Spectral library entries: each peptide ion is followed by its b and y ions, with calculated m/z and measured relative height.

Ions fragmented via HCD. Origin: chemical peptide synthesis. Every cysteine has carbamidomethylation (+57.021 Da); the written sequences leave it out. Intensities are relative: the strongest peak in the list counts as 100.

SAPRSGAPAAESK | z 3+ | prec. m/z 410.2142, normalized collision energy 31
147.113   16 y1 | 159.076   23 b2 | 234.145   39 y2 | 301.661   43 y6++ | 363.187   6 y3 | 398.209   6 b9++ | 434.225   16 y4 | 505.262   27 y5 |
535.783   100 y11++ | 556.284   8 b6 | 571.302   5 y12++ | 602.314   22 y6 | 627.321   37 b7

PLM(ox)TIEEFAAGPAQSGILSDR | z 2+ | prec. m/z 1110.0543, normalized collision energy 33
175.119   31 y1 | 211.144   30 b2 | 290.146   5 y2 | 358.180   72 b3 | 377.178   16 y3 | 459.227   41 b4 | 490.262   18 y4 | 572.311   11 b5 |
660.367   12 y6 | 701.354   15 b6 | 747.400   23 y7 | 830.396   15 b7 | 875.458   10 y8 | 946.495   4 y9 | 977.465   8 b8 | 1043.548   47 y10 |
1048.502   9 b9 | 1100.569   100 y11 | 1119.539   4 b10 | 1171.607   71 y12 | 1176.561   2 b11 | 1242.644   60 y13 | 1389.712   43 y14 | 1518.755   29 y15 |
1647.797   44 y16 | 1760.881   8 y17 | 1861.929   7 y18

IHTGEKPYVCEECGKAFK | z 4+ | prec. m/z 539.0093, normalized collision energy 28
147.113   4 y1 | 251.150   25 b2 | 275.671   1 y5++ | 294.181   2 y2 | 352.198   3 b3 | 355.686   4 y6++ | 365.218   2 y3 | 382.208   1 b7++ |
409.219   1 b4 | 420.208   2 y7++ | 463.740   1 b8++ | 484.729   1 y8++ | 493.313   1 y4 | 496.560   12 y12+++ | 513.274   2 b9++ | 538.262   3 b5 |
539.258   100 y13+++ | 550.335   5 y5 | 564.744   7 y9++ | 582.273   1 y14+++ | 593.290   2 b10++ | 601.280   7 y15+++ | 614.278   6 y10++ | 620.619   1 b16+++ |
634.962   44 y16+++ | 657.811   2 b11++ | 666.357   2 b6 | 669.641   2 b17+++ | 680.649   6 y17+++ | 695.810   3 y11++ | 710.365   5 y6 | 722.332   2 b12++ |
744.336   11 y12++ | 808.384   1 y13++ | 830.858   1 b14++ | 839.408   2 y7 | 872.905   1 y14++ | 901.416   1 y15++ | 968.451   2 y8 | 1128.481   2 y9 |
1227.550   1 y10

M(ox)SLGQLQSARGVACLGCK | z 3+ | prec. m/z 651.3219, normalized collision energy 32
147.113   9 y1 | 235.075   32 b2 | 307.143   10 y2 | 348.159   22 b3 | 364.165   14 y3 | 405.180   1 b4 | 477.249   6 y4 | 546.276   3 y10++ |
589.792   17 y11++ | 637.280   9 y5 | 646.323   8 b6 | 653.821   21 y12++ | 708.317   9 y6 | 710.363   37 y13++ | 774.381   21 b7 | 774.393   21 y14++ |
794.900   10 b15++ | 802.903   100 y15++ | 859.445   40 y16++ | 864.407   7 y8 | 902.961   20 y17++ | 1178.577   4 y11 | 1306.635   3 y12

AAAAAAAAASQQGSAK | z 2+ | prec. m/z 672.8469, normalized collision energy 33
143.081   30 b2 | 147.113   4 y1 | 214.119   92 b3 | 218.150   5 y2 | 285.156   100 b4 | 305.182   7 y3 | 356.193   98 b5 | 362.203   17 y4 |
427.230   76 b6 | 459.736   1 y10++ | 490.262   17 y5 | 498.267   44 b7 | 569.304   21 b8 | 618.321   11 y6 | 640.341   6 b9 | 705.353   51 y7 |
727.373   2 b10 | 776.390   68 y8 | 847.427   86 y9 | 918.464   95 y10 | 989.501   78 y11 | 1060.538   42 y12 | 1131.575   9 y13 | 1202.612   3 y14

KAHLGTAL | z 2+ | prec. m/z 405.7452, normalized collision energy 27
132.102   100 y1 | 200.139   9 b2 | 203.139   65 y2 | 254.156   4 b5++ | 304.187   12 y3 | 304.679   27 b6++ | 337.198   21 b3 | 340.198   58 b7++ |
361.208   7 y4 | 450.282   20 b4 | 474.292   5 y5 | 507.304   11 b5 | 608.352   46 b6 | 611.351   10 y6 | 679.389   76 b7 | 682.388   7 y7

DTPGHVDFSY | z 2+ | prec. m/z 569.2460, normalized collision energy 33
182.081   100 y1 | 217.082   22 b2 | 269.113   41 y2 | 416.182   2 y3 | 435.193   2 b8++ | 461.209   8 y8++ | 508.215   12 b5 | 607.283   16 b6 |
722.310   26 b7 | 767.336   5 y6 | 824.357   6 y7 | 869.379   13 b8 | 921.410   41 y8 | 956.411   13 b9

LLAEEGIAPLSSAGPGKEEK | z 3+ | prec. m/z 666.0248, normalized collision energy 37
147.113   14 y1 | 227.175   100 b2 | 276.155   12 y2 | 298.213   22 b3 | 344.187   6 y6++ | 372.698   5 y7++ | 405.198   8 y3 | 408.217   3 y8++ |
427.255   5 b4 | 451.733   2 y9++ | 495.249   11 y10++ | 533.293   6 y4 | 551.791   5 y11++ | 590.314   5 y5 | 600.317   64 y12++ | 613.319   8 b6 |
635.836   29 y13++ | 687.367   46 y6 | 720.888   5 y15++ | 744.389   53 y7 | 785.410   4 y16++ | 796.438   3 b17++ | 797.440   8 b8 | 815.426   22 y8 |
849.931   2 y17++ | 885.449   3 y18++ | 902.458   25 y9 | 925.481   2 b19++ | 989.490   57 y10 | 1102.574   15 y11 | 1181.641   8 b12 | 1199.627   91 y12 |
1252.678   3 b13 | 1270.664   36 y13 | 1383.748   2 y14 | 1440.769   4 y15

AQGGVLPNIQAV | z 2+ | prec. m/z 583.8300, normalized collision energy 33
118.086   46 y1 | 189.123   100 y2 | 200.103   68 b2 | 257.124   7 b3 | 314.146   13 b4 | 317.182   17 y3 | 413.214   36 b5 | 526.298   60 b6 |
623.351   8 b7 | 641.362   64 y6 | 737.394   74 b8 | 754.446   15 y7 | 850.478   27 b9 | 978.537   7 b10

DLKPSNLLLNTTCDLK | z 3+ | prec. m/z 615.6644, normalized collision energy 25
147.113   7 y1 | 229.118   5 b2 | 260.197   11 y2 | 318.655   1 y5++ | 328.174   3 b6++ | 357.213   4 b3 | 369.179   2 y6++ | 375.224   2 y3 |
384.716   27 b7++ | 426.200   4 y7++ | 441.258   23 b8++ | 482.742   10 y8++ | 497.800   5 b9++ | 535.254   9 y4 | 539.284   2 y9++ | 554.822   1 b10++ |
595.826   1 y10++ | 605.346   6 b11++ | 636.302   23 y5 | 655.341   46 b6 | 655.869   1 b12++ | 735.885   3 b13++ | 737.350   30 y6 | 744.890   2 y13++ |
768.425   100 b7 | 808.937   3 y14++ | 851.393   85 y7 | 865.479   5 y15++ | 881.509   52 b8 | 964.477   59 y8 | 994.593   7 b9 | 1077.561   5 y9 |
1108.636   2 b10

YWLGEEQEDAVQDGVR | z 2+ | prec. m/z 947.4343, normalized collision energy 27
331.209   41 y3 | 350.150   100 b2 | 446.236   18 y4 | 463.234   16 b3 | 574.294   49 y5 | 673.363   24 y6 | 772.863   41 y14++ | 859.427   32 y8 |
988.469   42 y9 | 1116.528   35 y10 | 1245.571   45 y11 | 1431.635   97 y13 | 1544.719   49 y14